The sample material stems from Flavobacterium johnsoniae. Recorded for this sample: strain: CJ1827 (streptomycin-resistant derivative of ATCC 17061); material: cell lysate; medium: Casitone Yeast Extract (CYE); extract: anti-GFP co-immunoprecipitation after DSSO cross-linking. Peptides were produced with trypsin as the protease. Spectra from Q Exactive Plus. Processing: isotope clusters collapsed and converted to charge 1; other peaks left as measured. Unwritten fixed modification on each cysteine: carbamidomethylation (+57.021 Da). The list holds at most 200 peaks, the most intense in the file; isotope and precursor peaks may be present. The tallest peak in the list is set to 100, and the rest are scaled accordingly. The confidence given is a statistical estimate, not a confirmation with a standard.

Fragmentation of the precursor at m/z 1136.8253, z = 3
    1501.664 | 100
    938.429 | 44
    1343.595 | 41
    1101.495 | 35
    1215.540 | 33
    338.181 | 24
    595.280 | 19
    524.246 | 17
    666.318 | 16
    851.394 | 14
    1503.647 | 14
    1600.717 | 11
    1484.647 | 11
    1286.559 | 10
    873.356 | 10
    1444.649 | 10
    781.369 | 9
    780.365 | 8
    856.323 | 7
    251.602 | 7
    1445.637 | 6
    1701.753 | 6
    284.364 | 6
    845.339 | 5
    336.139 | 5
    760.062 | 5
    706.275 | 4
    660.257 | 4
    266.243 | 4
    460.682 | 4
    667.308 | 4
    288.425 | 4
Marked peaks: 338.181: y2 | 524.246: y4 | 595.280: y5 | 666.318: y6 | 780.365: y7 | 851.394: y8 | 938.429: y9 | 1101.495: y10 | 1215.540: y11 | 1286.559: y12 | 1343.595: y13 | 1444.649: y14 | 1501.664: y15 | 1600.717: y16 | 1701.753: y17 | 873.356: b8 | 1484.647: y15-NH3 | 856.323: b8-NH3
Plausible peptides:
  ANVNCANEATNCTWTTVGTGANYSANAAGEYR: 99%
Theoretical neutral mass: 3407.4531 Da | Precursor error: +0.3 ppm | Share of listed intensity explained: 84% | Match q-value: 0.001 | Taxon: Flavobacterium johnsoniae | Measured neutral mass: 3407.454 Da